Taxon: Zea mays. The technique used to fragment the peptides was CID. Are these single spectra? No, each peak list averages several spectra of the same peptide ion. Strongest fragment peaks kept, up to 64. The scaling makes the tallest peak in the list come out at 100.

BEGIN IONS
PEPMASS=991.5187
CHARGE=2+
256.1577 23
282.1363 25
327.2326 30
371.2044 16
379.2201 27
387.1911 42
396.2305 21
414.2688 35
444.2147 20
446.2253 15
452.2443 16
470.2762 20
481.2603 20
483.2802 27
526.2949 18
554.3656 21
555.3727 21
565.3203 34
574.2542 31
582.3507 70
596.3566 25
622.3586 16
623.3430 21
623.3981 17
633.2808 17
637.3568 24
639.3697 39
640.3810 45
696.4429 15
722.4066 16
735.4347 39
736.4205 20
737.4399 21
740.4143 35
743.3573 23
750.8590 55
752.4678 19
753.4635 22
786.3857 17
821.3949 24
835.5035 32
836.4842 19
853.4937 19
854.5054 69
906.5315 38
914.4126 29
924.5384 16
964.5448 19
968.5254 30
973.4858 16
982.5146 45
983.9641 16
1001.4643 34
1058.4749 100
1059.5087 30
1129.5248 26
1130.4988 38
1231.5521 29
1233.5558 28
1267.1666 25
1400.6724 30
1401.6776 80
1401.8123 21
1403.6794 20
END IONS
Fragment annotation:
ion	m/z
y3 +PDR	387.1911
y4 +G	444.2147
y7 +GLE	743.3573
y9 +NG	914.4126
y10 +S	1001.4643
y11 +G	1058.4749
y12 +A	1129.5248
y15 +GLT	1400.6724
y18++ +AAV	821.3949
b5	483.2802
b6 +V	582.3507
b7 +G	639.3697
b8 +L	752.4678
b9 +T	853.4937
b10 +A	924.5384
b6-NH3	565.3203
b7-NH3	622.3586
b8-NH3	735.4347
b9-H2O	835.5035
b9-NH3	836.4842
b10-H2O	906.5315
b11-NH3	964.5448
a6	554.3656
parent-H2O++	982.5146
internal LAA	256.1577
Likeliest peptide: LNLAAVGLTAGSNGGLEGPDR [very strong]
Monoisotopic mass: 1981.0229 Da
Explained intensity: 43%
Stretches of unproven order: L1-L3, N13-G14, G15-E17, P19-R21